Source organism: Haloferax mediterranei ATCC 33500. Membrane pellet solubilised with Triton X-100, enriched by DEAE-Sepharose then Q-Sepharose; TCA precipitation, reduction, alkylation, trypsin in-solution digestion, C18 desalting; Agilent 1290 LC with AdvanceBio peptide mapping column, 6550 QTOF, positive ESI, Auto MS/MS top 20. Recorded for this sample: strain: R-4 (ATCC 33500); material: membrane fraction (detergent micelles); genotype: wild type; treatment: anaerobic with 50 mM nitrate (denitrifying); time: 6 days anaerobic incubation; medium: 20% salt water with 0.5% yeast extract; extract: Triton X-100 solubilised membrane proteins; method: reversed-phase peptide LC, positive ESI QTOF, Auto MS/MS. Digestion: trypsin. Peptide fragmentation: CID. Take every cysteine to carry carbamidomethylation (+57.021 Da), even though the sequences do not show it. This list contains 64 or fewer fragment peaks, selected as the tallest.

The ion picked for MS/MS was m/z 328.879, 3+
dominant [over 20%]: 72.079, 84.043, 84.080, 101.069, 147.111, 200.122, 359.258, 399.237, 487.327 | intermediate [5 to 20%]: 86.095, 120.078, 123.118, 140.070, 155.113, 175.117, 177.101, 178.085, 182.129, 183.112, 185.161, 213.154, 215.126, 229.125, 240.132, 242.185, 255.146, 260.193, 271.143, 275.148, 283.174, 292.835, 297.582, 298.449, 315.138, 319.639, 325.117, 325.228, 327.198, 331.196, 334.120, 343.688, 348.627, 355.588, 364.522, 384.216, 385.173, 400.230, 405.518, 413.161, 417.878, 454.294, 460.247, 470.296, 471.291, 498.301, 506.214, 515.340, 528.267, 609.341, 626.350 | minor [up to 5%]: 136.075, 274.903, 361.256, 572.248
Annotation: {"y1 +K": 147.111, "y2 +L": 260.193, "y4 +QV": 487.327, "b4": 399.237, "b4 2+": 200.122, "b5 +V": 498.301, "b6 +Q": 626.350, "y2-H2O": 242.185, "y4-NH3": 470.296, "b2-NH3": 240.132, "b2-H2O 2+": 120.078, "b6-NH3": 609.341, "int. VQV": 327.198, "imm. V": 72.079, "imm. Q-NH3": 84.043, "imm. K-NH3": 84.080, "imm. L/I": 86.095, "imm. Q": 101.069}
Top candidate: KQAAVQVLK, probability 0.98
Mods: none
Formula: C44H81N13O12
Calculated mass: 983.6128 Da
Bonds covered: 5 of 8
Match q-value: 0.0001
Source protein: Extracellular solute-binding protein (rbsB-2, I3R826)
Residues whose order the peaks leave open: K1-A4